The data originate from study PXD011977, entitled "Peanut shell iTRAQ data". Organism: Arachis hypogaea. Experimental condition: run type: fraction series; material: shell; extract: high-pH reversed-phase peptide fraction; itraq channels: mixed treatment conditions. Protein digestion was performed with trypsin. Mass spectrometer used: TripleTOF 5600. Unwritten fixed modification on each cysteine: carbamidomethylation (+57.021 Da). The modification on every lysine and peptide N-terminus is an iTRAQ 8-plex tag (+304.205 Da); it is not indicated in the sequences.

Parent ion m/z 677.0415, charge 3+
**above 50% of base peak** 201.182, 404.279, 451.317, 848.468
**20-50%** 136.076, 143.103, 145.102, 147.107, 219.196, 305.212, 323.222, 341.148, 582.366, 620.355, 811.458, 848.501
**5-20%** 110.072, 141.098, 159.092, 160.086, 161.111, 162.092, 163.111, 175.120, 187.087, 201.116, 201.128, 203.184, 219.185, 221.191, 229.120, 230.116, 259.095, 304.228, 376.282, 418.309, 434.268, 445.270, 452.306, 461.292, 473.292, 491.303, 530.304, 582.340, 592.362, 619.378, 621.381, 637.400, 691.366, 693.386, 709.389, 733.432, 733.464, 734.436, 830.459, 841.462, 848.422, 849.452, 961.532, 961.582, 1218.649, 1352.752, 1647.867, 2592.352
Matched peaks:
305.212	tag ion
376.282	a1
404.279	b1
451.317	y1
491.303	b2
582.366	y2
592.362	a3
620.355	b3
693.386	y3-17
733.432	b4
811.458	y4
830.459	b5-18
848.468	b5
961.532	b6
1218.649	b8
Best hit: VSELDLQETQMK
ID confidence: 99%
Other contenders: none found
Modifications: only the fixed ones | Molecular formula: C73[13C]14H149N21[15N]2O29S | Mass error: +0.2 ppm | Intensity explained: 37% | From protein: Structural maintenance of chromosomes protein (Ahy_B02g058606, A0A445AEY8) | Location: 434-445 | Protein's organism: Arachis hypogaea